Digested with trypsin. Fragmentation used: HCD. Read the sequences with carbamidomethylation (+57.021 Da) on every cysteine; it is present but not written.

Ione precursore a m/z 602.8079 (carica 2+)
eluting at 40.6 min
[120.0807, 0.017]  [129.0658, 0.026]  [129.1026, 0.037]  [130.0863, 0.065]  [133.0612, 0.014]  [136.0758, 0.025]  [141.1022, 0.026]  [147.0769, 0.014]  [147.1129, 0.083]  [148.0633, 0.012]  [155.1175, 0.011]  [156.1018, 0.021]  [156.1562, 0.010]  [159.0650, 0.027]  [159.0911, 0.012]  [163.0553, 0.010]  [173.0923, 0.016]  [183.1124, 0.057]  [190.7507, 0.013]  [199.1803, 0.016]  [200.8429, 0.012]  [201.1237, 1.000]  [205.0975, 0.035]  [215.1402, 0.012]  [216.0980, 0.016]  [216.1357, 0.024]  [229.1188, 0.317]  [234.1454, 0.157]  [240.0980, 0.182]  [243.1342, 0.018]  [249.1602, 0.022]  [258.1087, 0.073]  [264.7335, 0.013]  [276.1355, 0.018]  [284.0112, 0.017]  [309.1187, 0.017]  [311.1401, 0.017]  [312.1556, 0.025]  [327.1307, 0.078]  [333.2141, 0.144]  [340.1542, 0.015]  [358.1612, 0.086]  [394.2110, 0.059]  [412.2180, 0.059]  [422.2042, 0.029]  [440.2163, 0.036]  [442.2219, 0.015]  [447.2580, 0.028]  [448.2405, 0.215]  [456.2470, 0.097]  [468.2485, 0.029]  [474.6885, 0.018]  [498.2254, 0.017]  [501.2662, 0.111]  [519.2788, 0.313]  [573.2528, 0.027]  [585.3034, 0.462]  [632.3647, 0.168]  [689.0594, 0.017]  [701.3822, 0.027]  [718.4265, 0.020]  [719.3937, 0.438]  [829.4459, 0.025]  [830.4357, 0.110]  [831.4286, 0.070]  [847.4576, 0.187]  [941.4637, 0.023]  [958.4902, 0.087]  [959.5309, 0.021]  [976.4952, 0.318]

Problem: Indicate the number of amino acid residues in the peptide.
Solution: Peptide length = 11 residues.

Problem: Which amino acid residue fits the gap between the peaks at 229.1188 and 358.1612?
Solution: The interval measures 129.0424 and matches glutamine (Q) with deamidation, residue mass 129.0426.

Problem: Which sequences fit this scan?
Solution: DIQ(deam)QSLADVSK (99%)

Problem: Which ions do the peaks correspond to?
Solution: 129.10 is y1-18; 130.09 is y1-17; 147.11 is y1; 201.12 is a2; 215.14 is int. IQ(deam)-28; 216.10 is int. QS; 216.14 is y2-18; 229.12 is b2; 234.15 is y2; 243.13 is int. IQ(deam); 258.11 is int. Q(deam)Q; 333.21 is y3; 340.15 is b3-18; 358.16 is b3; 448.24 is y4; 501.27 is y5-18; 519.28 is y5; 573.25 is b5; 632.36 is y6; 701.38 is y7-18; 719.39 is y7; 829.45 is y8-18; 847.46 is y8; 958.49 is y9-18; 976.50 is y9

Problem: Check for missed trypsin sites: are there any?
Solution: No.

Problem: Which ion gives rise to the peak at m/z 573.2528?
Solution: The peak at m/z 573.2528 is assigned to b5, which represents the first 5 residues (DIQQS), charge 1+.

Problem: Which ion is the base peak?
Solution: The ion observed at m/z 201.1237 is a2. It represents the first 2 residues (DI), charge 1+, minus CO.